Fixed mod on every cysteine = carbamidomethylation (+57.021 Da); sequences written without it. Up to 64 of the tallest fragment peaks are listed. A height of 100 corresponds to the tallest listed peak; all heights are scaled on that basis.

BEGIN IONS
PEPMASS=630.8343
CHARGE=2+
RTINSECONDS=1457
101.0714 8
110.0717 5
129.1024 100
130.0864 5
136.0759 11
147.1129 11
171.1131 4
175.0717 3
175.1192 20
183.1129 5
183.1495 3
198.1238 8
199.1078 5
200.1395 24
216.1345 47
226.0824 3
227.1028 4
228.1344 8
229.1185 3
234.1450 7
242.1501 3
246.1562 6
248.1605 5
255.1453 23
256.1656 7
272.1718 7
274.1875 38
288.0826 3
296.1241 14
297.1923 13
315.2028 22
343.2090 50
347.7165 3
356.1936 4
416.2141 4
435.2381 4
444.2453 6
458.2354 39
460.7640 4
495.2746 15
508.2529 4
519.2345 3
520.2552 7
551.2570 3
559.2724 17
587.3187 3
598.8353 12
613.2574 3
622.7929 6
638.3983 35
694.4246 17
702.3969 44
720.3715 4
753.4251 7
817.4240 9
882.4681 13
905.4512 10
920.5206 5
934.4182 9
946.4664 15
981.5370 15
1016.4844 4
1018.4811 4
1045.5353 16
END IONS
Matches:
1) SKVEDPAVIM(+15.99)R (prob. 99%)
Precursor mass error: -0.3 ppm
Backbone bonds with an ion: 7 of 10
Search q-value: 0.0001
Source protein: Rho GTPase-activating protein 25 (Arhgap25, Q8BYW1)
Precursor neutral mass: 1259.654 Da
Fragment matches: y1 = 175.1192, b2-H2O = 198.1238, b2-NH3 = 199.1078, b2 = 216.1345, b3-H2O = 297.1923, b3 = 315.2028, y3 = 435.2381, b4 = 444.2453, b5 = 559.2724, y10++ = 587.3187, prec-CH4SO++ = 598.8353, y6-CH4SO = 638.3983, y6 = 702.3969, y7-CH4SO = 753.4251, y7 = 817.4240, y8-CH4SO = 882.4681, y8 = 946.4664, y9-CH4SO = 981.5370, y9 = 1045.5353

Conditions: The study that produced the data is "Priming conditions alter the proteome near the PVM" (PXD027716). Material from Mus musculus was analysed. The study maps proteins near the Toxoplasma gondii parasitophorous vacuole membrane in infected mouse bone marrow-derived dendritic cells primed in different ways (unprimed, Pam3CSK4, IFN gamma, IFN gamma plus Pam3CSK4). Vacuole membrane regions or GBP2-positive vacuole regions were photo-biotinylated by AutoSTOMP, enriched and identified by label-free proteomics. Only one run is deposited here. The sample: strain: T. gondii ME49 expressing GFP and luciferase; material: bone marrow-derived dendritic cells; treatment: Toxoplasma gondii infection; time: 2 h post-infection. Digestion was done with trypsin. Spectra were acquired by HCD fragmentation; the instrument was Q Exactive HF.